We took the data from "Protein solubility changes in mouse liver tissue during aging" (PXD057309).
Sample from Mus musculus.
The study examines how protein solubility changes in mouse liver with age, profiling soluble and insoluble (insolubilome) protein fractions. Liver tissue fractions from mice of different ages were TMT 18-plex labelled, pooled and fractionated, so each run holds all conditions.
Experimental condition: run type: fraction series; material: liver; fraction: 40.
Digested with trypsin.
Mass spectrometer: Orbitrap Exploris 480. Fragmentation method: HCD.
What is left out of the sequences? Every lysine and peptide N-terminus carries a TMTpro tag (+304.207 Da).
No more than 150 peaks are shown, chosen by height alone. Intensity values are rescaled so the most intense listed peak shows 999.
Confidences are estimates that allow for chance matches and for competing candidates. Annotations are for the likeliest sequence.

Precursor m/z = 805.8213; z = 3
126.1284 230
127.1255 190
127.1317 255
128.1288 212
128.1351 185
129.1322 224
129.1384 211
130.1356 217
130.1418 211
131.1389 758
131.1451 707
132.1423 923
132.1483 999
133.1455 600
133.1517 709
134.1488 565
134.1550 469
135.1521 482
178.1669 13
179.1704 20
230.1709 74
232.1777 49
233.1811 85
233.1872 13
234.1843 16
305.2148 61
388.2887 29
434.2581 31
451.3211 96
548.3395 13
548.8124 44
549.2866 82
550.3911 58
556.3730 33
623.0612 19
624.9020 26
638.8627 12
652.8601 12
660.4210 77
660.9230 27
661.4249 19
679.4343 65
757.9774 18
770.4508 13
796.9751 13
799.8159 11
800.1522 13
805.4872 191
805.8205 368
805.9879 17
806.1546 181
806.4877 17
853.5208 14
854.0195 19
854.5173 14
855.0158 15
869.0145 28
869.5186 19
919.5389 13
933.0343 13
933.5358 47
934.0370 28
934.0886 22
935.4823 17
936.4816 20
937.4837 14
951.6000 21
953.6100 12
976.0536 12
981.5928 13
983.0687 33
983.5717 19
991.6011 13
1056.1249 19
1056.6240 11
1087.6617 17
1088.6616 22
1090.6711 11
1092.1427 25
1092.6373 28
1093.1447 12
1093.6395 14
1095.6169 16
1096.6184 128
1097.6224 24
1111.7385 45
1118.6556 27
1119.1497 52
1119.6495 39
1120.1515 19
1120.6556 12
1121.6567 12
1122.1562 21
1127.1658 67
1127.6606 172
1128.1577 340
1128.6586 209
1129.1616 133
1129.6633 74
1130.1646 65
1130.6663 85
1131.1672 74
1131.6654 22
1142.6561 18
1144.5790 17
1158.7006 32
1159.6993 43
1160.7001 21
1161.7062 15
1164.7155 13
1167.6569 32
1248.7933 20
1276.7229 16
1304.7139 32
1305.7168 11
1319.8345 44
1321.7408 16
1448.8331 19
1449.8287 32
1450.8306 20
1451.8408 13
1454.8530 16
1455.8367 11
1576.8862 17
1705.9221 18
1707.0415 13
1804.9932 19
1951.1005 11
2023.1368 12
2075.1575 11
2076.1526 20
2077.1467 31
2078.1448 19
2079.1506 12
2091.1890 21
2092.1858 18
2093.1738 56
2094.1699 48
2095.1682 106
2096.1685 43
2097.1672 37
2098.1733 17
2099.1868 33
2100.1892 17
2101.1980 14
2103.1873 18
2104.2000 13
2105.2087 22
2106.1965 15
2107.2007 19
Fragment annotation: 132.15 (tag reporter) | 132.14 (tag reporter) | 131.14 (tag reporter) | 133.15 (tag reporter) | 131.15 (tag reporter) | 133.15 (tag reporter) | 134.15 (tag reporter) | 135.15 (tag reporter) | 134.16 (tag reporter) | 805.82 (precursor+++) | 127.13 (tag reporter) | 126.13 (tag reporter) | 129.13 (tag reporter) | 130.14 (tag reporter) | 128.13 (tag reporter) | 130.14 (tag reporter) | 129.14 (tag reporter) | 127.13 (tag reporter) | 128.14 (tag reporter) | 806.15 (precursor+++ iso1) | 1096.62 (b4) | 451.32 (y1) | 549.29 (b2) | 660.42 (y6++) | 679.43 (y3) | 305.21 (intact tag) | 550.39 (y2) | 933.54 (b8++) | 1111.74 (y4) | 548.81 (b4++) | 1319.83 (y6) | 983.07 (b9++) | 556.37 (y4++) | 1304.71 (b6) | 1167.66 (b5) | 434.26 (b1) | 869.01 (b7++) | 934.04 (b8++ iso1) | 660.92 (y6++ iso1) | 624.90 (y5++) | 1097.62 (b4 iso1) | 934.09 (y8++) | 1248.79 (y5) | 869.52 (b7++ iso1) | 661.42 (y3-H2O) | 983.57 (b9++ iso1) | 623.06 (y8+++) | 806.49 (precursor+++ iso2) | 1276.72 (a6) | 991.60 (y9++) | 800.15 (precursor-H2O+++ iso1) | 981.59 (b3) | 770.45 (internal AHKE) | 652.86 (b6++) | 799.82 (precursor-H2O+++) | 1305.72 (b6 iso1)
ID: EDKDAHKEVK 99%
Chemical formula: C82[13C]28H183N19[15N]8O31; Monoisotopic mass: 2414.4275 Da; Precursor mass error: +6.0 ppm; Bond coverage: 9 of 9; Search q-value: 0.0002; From protein: Regulator of microtubule dynamics protein 2 (Rmdn2, Q8BSE0); Precursor neutral mass: 2414.442 Da; Residues the ladder does not order: none